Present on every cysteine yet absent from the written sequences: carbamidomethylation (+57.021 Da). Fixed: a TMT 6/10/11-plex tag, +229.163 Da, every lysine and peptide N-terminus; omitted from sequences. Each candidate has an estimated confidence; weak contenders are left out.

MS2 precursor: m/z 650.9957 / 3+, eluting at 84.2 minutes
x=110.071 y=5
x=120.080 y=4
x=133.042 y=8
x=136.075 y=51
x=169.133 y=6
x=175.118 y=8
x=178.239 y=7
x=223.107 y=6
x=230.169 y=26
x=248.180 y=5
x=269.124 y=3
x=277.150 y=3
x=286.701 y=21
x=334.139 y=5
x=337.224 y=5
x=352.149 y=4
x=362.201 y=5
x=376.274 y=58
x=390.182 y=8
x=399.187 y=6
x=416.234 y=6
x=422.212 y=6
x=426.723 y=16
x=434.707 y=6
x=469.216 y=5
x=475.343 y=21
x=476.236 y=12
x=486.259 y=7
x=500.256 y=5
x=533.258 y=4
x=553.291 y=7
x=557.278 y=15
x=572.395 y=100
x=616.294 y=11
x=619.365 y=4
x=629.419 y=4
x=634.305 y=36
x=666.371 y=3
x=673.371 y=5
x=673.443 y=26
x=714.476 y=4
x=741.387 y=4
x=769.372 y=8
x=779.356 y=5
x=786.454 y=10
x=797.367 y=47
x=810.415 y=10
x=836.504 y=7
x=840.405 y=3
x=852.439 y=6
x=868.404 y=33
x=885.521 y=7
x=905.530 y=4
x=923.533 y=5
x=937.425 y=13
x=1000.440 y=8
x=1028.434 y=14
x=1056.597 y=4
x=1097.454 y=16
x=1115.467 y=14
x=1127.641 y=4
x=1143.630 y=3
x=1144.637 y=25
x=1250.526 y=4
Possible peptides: {"MDGTYACSYTPVK": 0.99}
Elemental formula: C80[13C]8H137N17[15N]2O26S2
Calculated mass: 1949.9633 Da
Precursor mass error: +1.0 ppm
Share of listed intensity explained: 69%
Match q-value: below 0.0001
Protein match: Calponin-homology (CH) domain-containing protein (FLNB, A0ABI7YC43)
Precursor neutral mass: 1949.965 Da
Residues whose order the peaks leave open: M1-D2
Marked peaks: 376.274 -> y1, 475.343 -> y2, 572.395 -> y3, 286.701 -> y3 2+, 673.443 -> y4, 337.224 -> y4 2+, 836.504 -> y5, 923.533 -> y6, 476.236 -> b2, 533.258 -> b3, 634.305 -> b4, 797.367 -> b5, 868.404 -> b6, 1028.434 -> b7, 1115.467 -> b8, 905.530 -> y6-H2O, 616.294 -> b4-H2O, 779.356 -> b5-H2O, 1097.454 -> b8-H2O, 769.372 -> a5, 840.405 -> a6, 1000.440 -> a7, 334.139 -> int SYT-H2O, 352.149 -> int SYT, 133.042 -> Imm-C(cam), 136.075 -> Imm-Y, 230.169 -> intact tag

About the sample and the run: The sample under study is from Felis catus. Conditions of this sample: material: kidney cortex. For digestion, trypsin was used. The instrument was Orbitrap Fusion Lumos.